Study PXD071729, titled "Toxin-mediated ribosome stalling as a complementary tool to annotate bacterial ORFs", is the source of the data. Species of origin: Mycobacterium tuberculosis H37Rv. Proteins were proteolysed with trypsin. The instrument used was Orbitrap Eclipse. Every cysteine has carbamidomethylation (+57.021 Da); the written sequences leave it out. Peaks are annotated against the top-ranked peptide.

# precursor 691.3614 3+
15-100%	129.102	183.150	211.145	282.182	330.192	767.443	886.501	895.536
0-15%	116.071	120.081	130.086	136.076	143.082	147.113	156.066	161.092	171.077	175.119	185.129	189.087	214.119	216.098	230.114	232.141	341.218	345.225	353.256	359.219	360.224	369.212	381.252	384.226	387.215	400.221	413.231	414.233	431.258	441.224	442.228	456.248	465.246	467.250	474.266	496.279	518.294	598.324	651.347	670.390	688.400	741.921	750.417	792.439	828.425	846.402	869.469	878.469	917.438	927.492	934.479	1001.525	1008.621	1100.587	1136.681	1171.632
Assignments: 175.119 (y1 +R); 345.225 (y3 +AV); 474.266 (y4 +E); 670.390 (y6 +PV); 767.443 (y7 +P); 384.226 (y7²⁺); 895.536 (y8 +K); 1008.621 (y9 +L); 1136.681 (y10 +Q); 741.921 (y14²⁺); 792.439 (y15²⁺ +T); 878.469 (y17²⁺ +GD); 189.087 (b2 +TS); 750.417 (y7-NH3); 869.469 (y17-H2O²⁺); 171.077 (b2-H2O); 161.092 (a2); 400.221 (int(GTQL)); 496.279 (int(PVEAV))
First choice: TSQGDTTSGTQLKPPVEAVR
Confidence in the match: 0.99
Could also be: -
PTMs: none; Calculated monoisotopic mass: 2071.0546 Da; Error: +3.8 ppm; Share of listed intensity explained: 39%; Bond coverage: 12 of 19; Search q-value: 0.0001; Species: Mycobacterium tuberculosis; Measured neutral mass: 2071.062 Da